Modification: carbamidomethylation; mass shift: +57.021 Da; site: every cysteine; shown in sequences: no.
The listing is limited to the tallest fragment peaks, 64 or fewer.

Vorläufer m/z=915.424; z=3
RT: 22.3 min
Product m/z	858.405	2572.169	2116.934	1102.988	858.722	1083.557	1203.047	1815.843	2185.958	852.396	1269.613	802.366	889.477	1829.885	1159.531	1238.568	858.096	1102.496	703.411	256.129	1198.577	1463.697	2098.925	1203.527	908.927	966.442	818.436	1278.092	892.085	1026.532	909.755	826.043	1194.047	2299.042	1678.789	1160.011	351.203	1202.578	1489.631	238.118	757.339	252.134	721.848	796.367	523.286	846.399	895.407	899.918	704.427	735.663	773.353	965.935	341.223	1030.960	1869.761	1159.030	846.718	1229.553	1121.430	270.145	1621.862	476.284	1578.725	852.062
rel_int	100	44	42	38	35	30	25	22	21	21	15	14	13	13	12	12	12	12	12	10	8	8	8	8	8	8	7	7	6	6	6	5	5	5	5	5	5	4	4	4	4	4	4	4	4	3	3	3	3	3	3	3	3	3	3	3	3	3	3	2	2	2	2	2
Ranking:
#1 ATPASLSGEDHTNGHAN[Deamidated]GHADNLSTLR - near certain
Chemical formula: C111H174N38O44
Calculated mass: 2743.2546 Da
Share of listed intensity explained: 45%
Cleavages seen: 17 of 26
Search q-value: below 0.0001
Protein: Reticulon-like protein (SMACR_00989, A0A8S8ZN34)
Taxon: Sordaria macrospora
Neutral mass: 2743.250 Da
Residues the ladder does not order: A1-T2, A4-S5, G8-E9, T12-N13, G14-H15, N22-L23, S24-R27
What each peak is:
y4 476.284
y6 703.411
y7 818.436
y8 889.477
y9 1026.532
y10 1083.557
y11 1198.577
y12 1269.613
y14 1463.697
y16 1678.789
y17 1815.843
y18²⁺ 965.935
y20 2116.934
y21²⁺ 1102.496
y22²⁺ 1159.030
y25 2572.169
b3 270.145
y17-NH3²⁺ 899.918
y20-H2O 2098.925
y21-H2O 2185.958
y22-H2O 2299.042
y23-NH3²⁺ 1194.047
y24-NH3²⁺ 1229.553
y25-NH3²⁺ 1278.092
b3-H2O 252.134
b6-H2O 523.286
p-NH3³⁺ 909.755
PAS-H2O internal 238.118
PAS internal 256.129

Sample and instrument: Species of origin: Sordaria macrospora. Experimental condition: strain: R19027 (wild type); genotype: wild type; genome: PRJNA391581; material: mycelium; time: 7 days; medium: BMM liquid medium; method: trypsin digestion, pH 8. Proteins were digested with trypsin.